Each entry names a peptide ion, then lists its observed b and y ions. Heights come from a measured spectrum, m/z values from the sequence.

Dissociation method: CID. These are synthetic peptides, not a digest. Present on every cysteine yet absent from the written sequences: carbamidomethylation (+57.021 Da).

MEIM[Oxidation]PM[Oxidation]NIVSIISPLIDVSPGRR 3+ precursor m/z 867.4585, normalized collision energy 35
243.1508   4 y(4)++
261.0904   21 b(2)+
286.6668   1 y(5)++
331.2201   4 y(2)+
336.2010   21 y(6)++
374.1744   26 b(3)+
388.2415   2 y(3)+
393.7145   8 y(7)++
450.2565   3 y(8)++
485.2943   14 y(4)+
521.2098   65 b(4)+
555.3250   18 y(10)++
572.3263   5 y(5)+
598.8409   25 y(11)++
618.2626   8 b(5)+
655.3830   28 y(12)++
671.3947   24 y(6)+
711.9250   15 y(13)++
755.4410   45 y(14)++
786.4217   16 y(7)+
804.9752   93 y(15)++
861.5173   1 y(16)++
879.3409   8 b(7)+
899.5057   5 y(8)+
918.5387   32 y(17)++
992.0564   16 y(18)++
992.4250   30 b(8)+
1012.5898   13 y(9)+
1040.5828   999 y(19)++
1091.4934   11 b(9)+
1109.6426   8 y(10)+
1114.1005   107 y(20)++
1170.6426   59 y(21)++
1178.5254   30 b(10)+
1196.6746   3 y(11)+
1213.6282   4 b(22)++
1235.1638   9 y(22)++
1291.6095   2 b(11)+
1309.7587   2 y(12)+
1404.6936   6 b(12)+
1422.8428   1 y(13)+
1491.7256   9 b(13)+
1509.8748   1 y(14)+
1608.9431   1 y(15)+
1929.9734   2 b(17)+

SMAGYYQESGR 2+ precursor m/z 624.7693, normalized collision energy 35
175.1190   1 y(1)+
219.0798   115 b(2)+
232.1404   53 y(2)+
290.1169   82 b(3)+
319.1725   141 y(3)+
347.1384   40 b(4)+
370.1721   8 y(6)++
448.2150   241 y(4)+
451.7038   54 y(7)++
480.2145   12 y(8)++
510.2017   174 b(5)+
515.7331   933 y(9)++
576.2736   365 y(5)+
581.2533   51 y(10)++
673.2650   81 b(6)+
739.3369   999 y(6)+
801.3236   72 b(7)+
902.4003   230 y(7)+
930.3662   69 b(8)+
959.4218   539 y(8)+
1017.3982   50 b(9)+
1030.4589   539 y(9)+
1074.4197   13 b(10)+

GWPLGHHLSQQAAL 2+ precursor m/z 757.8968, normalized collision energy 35
244.1080   13 b(2)+
274.1761   2 y(3)+
341.1608   11 b(3)+
393.1957   1 b(7)++
402.2347   18 y(4)+
434.2378   1 y(8)++
454.2449   7 b(4)+
493.2538   1 b(9)++
511.2664   11 b(5)+
530.2933   10 y(5)+
531.2780   6 y(10)++
557.2831   18 b(10)++
617.3253   27 y(6)+
621.3123   173 b(11)++
636.3464   358 y(12)++
648.3253   88 b(6)+
656.8309   509 b(12)++
692.3495   999 b(13)++
729.3860   9 y(13)++
730.4094   18 y(7)+
785.3842   20 b(7)+
867.4683   27 y(8)+
898.4683   96 b(8)+
985.5002   45 b(9)+
1004.5272   26 y(9)+
1061.5487   47 y(10)+
1113.5588   67 b(10)+
1174.6327   13 y(11)+
1241.6174   12 b(11)+
1271.6855   30 y(12)+
1312.6545   4 b(12)+
1383.6917   4 b(13)+

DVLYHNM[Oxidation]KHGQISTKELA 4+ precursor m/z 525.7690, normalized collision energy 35
203.1390   45 y(2)+
215.1026   930 b(2)+
230.6419   11 y(4)++
281.1658   22 y(5)++
328.1867   173 b(3)+
332.1816   35 y(3)+
381.2238   66 y(7)++
385.5186   26 b(9)+++
404.5257   70 b(10)+++
404.5629   70 y(11)+++
445.1973   61 b(7)++
445.2531   61 y(8)++
447.2119   215 b(11)+++
453.5747   58 y(12)+++
460.2766   123 y(4)+
473.7638   141 y(9)++
484.9066   232 b(12)+++
491.2500   231 b(4)+
509.2448   123 b(8)++
513.9173   370 b(13)+++
537.2753   665 y(14)+++
542.2933   91 y(10)++
547.5999   69 b(14)+++
561.3243   372 y(5)+
577.7742   138 b(9)++
590.2982   172 b(15)+++
606.2849   187 b(10)++
606.3408   187 y(11)++
648.3563   564 y(6)+
662.3473   188 y(17)+++
670.3142   160 b(11)++
671.0070   999 b(17)+++
679.8585   78 y(12)++
726.8563   234 b(12)++
736.8799   88 y(13)++
761.4404   171 y(7)+
770.3723   41 b(13)++
805.4094   73 y(14)++
820.8961   35 b(14)++
889.3873   14 b(7)+
889.4989   14 y(8)+
943.4831   2 y(16)++
946.5204   23 y(9)+
949.4649   9 b(16)++
1017.4822   4 b(8)+
1083.5793   3 y(10)+

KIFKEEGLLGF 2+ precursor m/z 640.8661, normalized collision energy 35
223.1077   161 y(2)+
242.1863   114 b(2)+
323.6998   2 b(5)++
336.1918   235 y(3)+
388.2211   2 b(6)++
389.2547   250 b(3)+
449.2758   21 y(4)+
473.2738   158 b(8)++
506.2973   139 y(5)+
517.3497   232 b(4)+
529.8159   999 b(9)++
558.3266   345 b(10)++
576.8186   25 y(10)++
646.3923   74 b(5)+
764.3825   78 y(7)+
775.4349   268 b(6)+
832.4564   107 b(7)+
892.4775   194 y(8)+
945.5404   740 b(8)+
1039.5459   622 y(9)+
1058.6245   324 b(9)+
1115.6459   60 b(10)+
1152.6299   469 y(10)+

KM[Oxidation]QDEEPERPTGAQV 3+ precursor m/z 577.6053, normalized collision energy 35
202.6017   1 b(3)++
246.1448   18 y(2)+
260.1152   1 b(4)++
276.1376   3 b(2)+
317.1819   3 y(3)+
324.6365   4 b(5)++
364.7061   3 y(7)++
374.2034   6 y(4)+
389.1578   44 b(6)++
404.1962   4 b(3)+
429.2274   1 y(8)++
437.6842   4 b(7)++
475.2511   5 y(5)+
477.7538   96 y(9)++
519.2231   29 b(4)+
542.2751   20 y(10)++
572.3038   5 y(6)+
580.2560   2 b(9)++
606.7964   4 y(11)++
628.7824   2 b(10)++
648.2657   17 b(5)+
664.3099   3 y(12)++
679.3063   39 b(11)++
707.8170   71 b(12)++
728.3392   9 y(13)++
728.4050   9 y(7)+
743.3356   443 b(13)++
777.3083   109 b(6)+
801.8569   12 y(14)++
807.3649   999 b(14)++
857.4476   3 y(8)+
874.3611   1 b(7)+
954.5003   12 y(9)+
1003.4037   2 b(8)+
1485.6638   1 b(13)+

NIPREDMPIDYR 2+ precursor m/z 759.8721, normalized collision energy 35
228.1343   2 b(2)+
325.1870   4 b(3)+
338.1823   691 y(2)+
363.1825   1 b(6)++
453.2092   6 y(3)+
455.2104   5 y(7)++
481.2881   19 b(4)+
566.2933   4 y(4)+
591.2846   8 b(10)++
610.3307   16 b(5)+
646.3086   59 y(10)++
663.3461   28 y(5)+
672.8163   9 b(11)++
702.8506   12 y(11)++
725.3577   346 b(6)+
794.3865   251 y(6)+
856.3982   45 b(7)+
909.4135   15 y(7)+
953.4509   2 b(8)+
1038.4561   21 y(8)+
1066.5350   21 b(9)+
1181.5619   999 b(10)+
1194.5571   1 y(9)+
1291.6100   3 y(10)+
1344.6252   14 b(11)+
1404.6940   1 y(11)+

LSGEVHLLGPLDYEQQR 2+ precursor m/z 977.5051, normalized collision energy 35
303.1775   2 y(2)+
387.1874   6 b(4)+
425.2451   1 b(8)++
431.2361   28 y(3)+
486.2558   11 b(5)+
502.2822   1 b(10)++
553.2673   4 y(9)++
560.2787   27 y(4)+
609.8093   2 y(10)++
616.3377   2 b(12)++
623.3148   150 b(6)+
666.3513   6 y(11)++
723.3420   291 y(5)+
734.8808   209 y(12)++
736.3988   371 b(7)+
762.3907   4 b(14)++
784.4150   80 y(13)++
826.4199   1 b(15)++
838.3690   60 y(6)+
848.9363   5 y(14)++
849.4828   520 b(8)+
877.4470   83 y(15)++
890.4492   4 b(16)++
906.5043   232 b(9)+
920.9630   34 y(16)++
951.4531   38 y(7)+
1003.5571   1 b(10)+
1048.5059   333 y(8)+
1105.5272   999 y(9)+
1116.6411   30 b(11)+
1218.6113   586 y(10)+
1231.6681   164 b(12)+
1331.6954   239 y(11)+
1394.7314   20 b(13)+
1468.7543   101 y(12)+
1523.7740   31 b(14)+
1567.8228   9 y(13)+
1651.8326   9 b(15)+
1696.8654   1 y(14)+
1753.8867   1 y(15)+
1779.8912   14 b(16)+

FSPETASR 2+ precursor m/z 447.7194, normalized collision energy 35
175.1190   2 y(1)+
235.1077   140 b(2)+
262.1510   8 y(2)+
282.1428   1 y(5)++
330.6692   999 y(6)++
332.1605   3 b(3)+
333.1881   12 y(3)+
374.1852   16 y(7)++
434.2358   19 y(4)+
461.2031   5 b(4)+
562.2507   5 b(5)+
563.2784   9 y(5)+
633.2878   6 b(6)+
660.3311   315 y(6)+
720.3199   1 b(7)+
747.3632   7 y(7)+

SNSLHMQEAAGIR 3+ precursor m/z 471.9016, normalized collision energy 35
173.1159   3 y(3)++
175.1190   20 y(1)+
202.0822   129 b(2)+
208.6344   10 y(4)++
244.1530   26 y(5)++
270.1323   11 b(5)++
288.2030   19 y(2)+
289.1143   21 b(3)+
308.6743   10 y(6)++
335.6525   11 b(6)++
345.2245   254 y(3)+
372.7036   17 y(7)++
399.6818   56 b(7)++
402.1983   9 b(4)+
416.2616   294 y(4)+
438.2238   57 y(8)++
464.2031   91 b(8)++
487.2987   165 y(5)+
499.7216   173 b(9)++
506.7533   79 y(9)++
535.2402   149 b(10)++
539.2573   19 b(5)+
563.2953   211 y(10)++
563.7509   211 b(11)++
606.8113   999 y(11)++
616.3413   96 y(6)+
620.2930   4 b(12)++
663.8328   56 y(12)++
670.2977   16 b(6)+
744.3999   5 y(7)+
798.3563   13 b(7)+
875.4404   9 y(8)+
927.3989   13 b(8)+
998.4360   4 b(9)+
1012.4993   1 y(9)+
1069.4731   1 b(10)+

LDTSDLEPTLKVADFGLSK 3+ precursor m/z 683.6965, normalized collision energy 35
229.1183   62 b(2)+
234.1448   6 y(2)+
276.1630   1 y(5)++
330.1660   39 b(3)+
333.6765   1 y(6)++
347.2289   1 y(3)+
369.1951   1 y(7)++
404.2504   4 y(4)+
417.1980   13 b(4)+
418.7292   10 y(8)++
482.7767   25 y(9)++
532.2249   49 b(5)+
539.3188   11 y(10)++
551.3188   140 y(5)+
589.8426   15 y(11)++
638.3690   361 y(12)++
645.3090   35 b(6)+
656.8534   43 b(12)++
666.3457   52 y(6)+
692.3719   1 b(13)++
702.8903   191 y(13)++
737.3828   48 y(7)+
749.8854   49 b(14)++
759.4323   305 y(14)++
774.3516   48 b(7)+
816.9458   489 y(15)++
823.4196   6 b(15)++
836.4512   41 y(8)+
851.9304   13 b(16)++
860.4618   368 y(16)++
871.4044   1 b(8)+
908.4724   6 b(17)++
910.9857   999 y(17)++
951.9884   6 b(18)++
964.5462   11 y(9)+
968.4991   187 y(18)++
972.4520   2 b(9)+
1077.6302   1 y(10)+
1085.5361   10 b(10)+
1213.6311   2 b(11)+
1275.7307   3 y(12)+